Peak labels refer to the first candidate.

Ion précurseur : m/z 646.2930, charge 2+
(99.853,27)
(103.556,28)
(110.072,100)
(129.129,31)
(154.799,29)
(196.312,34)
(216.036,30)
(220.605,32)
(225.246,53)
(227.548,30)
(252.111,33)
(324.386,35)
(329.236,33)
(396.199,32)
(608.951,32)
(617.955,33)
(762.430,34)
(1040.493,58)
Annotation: y9 at 1040.493; b2 +HN at 252.111; immonium H at 110.072
Peptide call: HNSSNNYTQAR 0.60 or something unlisted 0.40
Neutral mass: 1290.571 Da

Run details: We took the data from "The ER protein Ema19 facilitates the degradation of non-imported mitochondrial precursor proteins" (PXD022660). The study covers Chlamydomonas reinhardtii and Saccharomyces cerevisiae. Sample details: material: cell lysate; medium: full medium with 2% glucose; extract: GFP-Trap co-immunoprecipitation, on-bead tryptic digest. The protease used was trypsin. Mass spectrometer: Q Exactive HF. Fragments with a clear isotope pattern were recalculated as singly charged ions.